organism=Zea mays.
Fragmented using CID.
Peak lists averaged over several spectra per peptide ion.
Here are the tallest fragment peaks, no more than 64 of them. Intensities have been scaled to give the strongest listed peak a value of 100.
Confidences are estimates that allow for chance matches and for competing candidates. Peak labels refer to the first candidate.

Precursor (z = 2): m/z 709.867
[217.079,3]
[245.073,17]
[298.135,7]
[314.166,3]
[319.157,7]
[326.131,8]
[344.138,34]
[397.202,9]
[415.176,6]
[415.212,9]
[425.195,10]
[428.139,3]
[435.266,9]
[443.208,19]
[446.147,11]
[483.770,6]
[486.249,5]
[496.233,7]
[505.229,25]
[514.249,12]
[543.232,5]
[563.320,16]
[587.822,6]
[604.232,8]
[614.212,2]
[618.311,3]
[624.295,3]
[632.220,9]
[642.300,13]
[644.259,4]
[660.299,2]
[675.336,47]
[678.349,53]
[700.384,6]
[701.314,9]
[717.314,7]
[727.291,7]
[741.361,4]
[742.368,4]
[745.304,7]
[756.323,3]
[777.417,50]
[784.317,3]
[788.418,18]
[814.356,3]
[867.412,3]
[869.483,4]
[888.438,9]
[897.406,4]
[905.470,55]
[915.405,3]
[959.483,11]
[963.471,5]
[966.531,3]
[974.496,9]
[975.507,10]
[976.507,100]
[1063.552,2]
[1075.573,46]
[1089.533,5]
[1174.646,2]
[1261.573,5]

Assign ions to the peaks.
976.507: y8, 905.470: y7, 678.349: y5, 777.417: y6, 1075.573: y9, 344.138: b3, 443.208: b4, 245.073: b2, 563.320: y4, 642.300: b6, 514.249: b5, 959.483: y8-NH3, 425.195: b4-H2O, 888.438: y7-NH3, 435.266: y3, 415.212: a4, 326.131: b3-H2O, 496.233: b5-H2O, 587.822: y10^2+, 486.249: a5, 741.361: b7, 624.295: b6-H2O, 217.079: a2, 314.166: int. DVV, 1174.646: y10

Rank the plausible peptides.
1. EDVVAQVDQFLR - very high

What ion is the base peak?
m/z 976.507 is y8: the last 8 residues (AQVDQFLR), charge 1+.

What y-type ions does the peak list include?
y3, y4, y5, y6, y7, y8, y9 and y10.

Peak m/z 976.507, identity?
The ion y8 gives the peak at m/z 976.507; it corresponds to the last 8 residues (AQVDQFLR), charge 1+.

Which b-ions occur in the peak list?
b2, b3, b4, b5, b6 and b7.